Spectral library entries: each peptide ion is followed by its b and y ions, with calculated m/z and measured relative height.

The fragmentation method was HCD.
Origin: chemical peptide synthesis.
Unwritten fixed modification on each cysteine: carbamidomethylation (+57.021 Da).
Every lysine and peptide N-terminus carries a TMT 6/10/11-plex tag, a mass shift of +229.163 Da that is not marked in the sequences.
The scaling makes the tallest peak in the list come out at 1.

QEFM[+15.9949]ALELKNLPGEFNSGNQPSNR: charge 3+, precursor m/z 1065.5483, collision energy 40
120.081 (0.050) [F immonium]
175.119 (0.260) [y1]
289.162 (0.070) [y2]
358.229 (0.630) [b1]
376.194 (0.030) [y3]
473.247 (0.510) [y4]
487.271 (0.810) [b2]
601.305 (0.110) [y5]
634.340 (0.400) [b3]
702.319 (0.010) [y13^2]
715.348 (0.060) [y6]
772.370 (0.160) [y7]
781.375 (0.070) [b4]
782.944 (0.050) [b9^2]
839.966 (0.080) [b10^2]
852.412 (0.060) [b5]
859.402 (0.170) [y8]
896.508 (0.050) [b11^2]
965.496 (0.040) [b6]
973.445 (0.140) [y9]
994.511 (0.060) [y16^2]
1051.053 (0.080) [y17^2]
1120.513 (0.260) [y10]
1172.116 (0.030) [y19^2]
1207.623 (0.080) [b8]
1249.556 (0.060) [y11]
1306.577 (0.150) [y12]
1403.630 (1.000) [y13]
1516.714 (0.140) [y14]
1630.757 (0.140) [y15]

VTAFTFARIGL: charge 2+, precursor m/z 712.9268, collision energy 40
132.102 (0.117) [y1]
329.239 (0.933) [b1]
430.286 (0.433) [b2]
458.309 (0.167) [y4]
501.323 (0.600) [b3]
529.346 (0.183) [y5]
562.327 (0.350) [b8^2]
648.392 (0.750) [b4]
676.414 (0.233) [y6]
749.440 (1.000) [b5]
777.462 (0.250) [y7]
896.508 (0.200) [b6]
924.530 (0.200) [y8]
967.545 (0.217) [b7]
995.567 (0.267) [y9]
1096.615 (0.767) [y10]

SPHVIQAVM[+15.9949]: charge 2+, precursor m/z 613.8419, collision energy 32
166.053 (0.400) [y1]
265.122 (0.210) [y2]
317.202 (0.060) [b1]
325.695 (0.570) [b4^2]
336.159 (0.060) [y3]
382.237 (0.290) [b5^2]
414.255 (0.010) [b2]
446.266 (1.000) [b6^2]
464.217 (0.040) [y4]
481.785 (0.920) [b7^2]
531.319 (0.090) [b8^2]
551.314 (0.450) [b3]
577.301 (0.020) [y5]
650.382 (0.480) [b4]
763.466 (0.390) [b5]
891.525 (0.220) [b6]
962.562 (0.140) [b7]
1061.630 (0.050) [b8]

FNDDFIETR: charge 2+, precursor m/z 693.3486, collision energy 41
175.119 (0.950) [y1]
276.167 (0.760) [y2]
377.239 (0.110) [b1]
405.209 (0.070) [y3]
491.282 (0.070) [b2]
518.293 (0.040) [y4]
606.308 (0.260) [b3]
665.362 (0.430) [y5]
721.335 (1.000) [b4]
780.389 (0.260) [y6]
868.404 (0.360) [b5]
895.416 (0.040) [y7]
981.488 (0.080) [b6]
1110.531 (0.050) [b7]

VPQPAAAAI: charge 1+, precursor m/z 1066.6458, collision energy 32
203.139 (0.020) [y2]
329.239 (1.000) [b1]
345.213 (0.020) [y4]
426.291 (0.080) [b2]
513.303 (0.630) [y6]
554.350 (0.510) [b3]
641.362 (0.010) [y7]
651.403 (0.010) [b4]
722.440 (0.130) [b5]
738.414 (0.320) [y8]
793.477 (0.150) [b6]
864.514 (0.130) [b7]
935.551 (0.080) [b8]

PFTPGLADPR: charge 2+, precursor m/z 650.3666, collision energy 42
175.119 (0.310) [y1]
272.172 (1.000) [y2]
474.291 (0.090) [b2]
575.339 (0.060) [b3]
729.413 (0.010) [b5]
1028.561 (0.020) [b8]

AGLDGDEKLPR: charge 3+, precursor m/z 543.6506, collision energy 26
175.119 (0.040) [y1]
272.172 (0.050) [y2]
301.207 (0.030) [b1]
358.229 (0.010) [b2]
371.760 (0.150) [y4^2]
385.256 (0.010) [y3]
436.282 (0.700) [y5^2]
471.313 (0.020) [b3]
522.306 (1.000) [y7^2]
586.340 (0.520) [b4]
622.848 (0.150) [b8^2]
664.872 (0.070) [y10^2]
679.390 (0.230) [b9^2]
727.916 (0.060) [b10^2]
758.388 (0.310) [b6]
887.431 (0.040) [b7]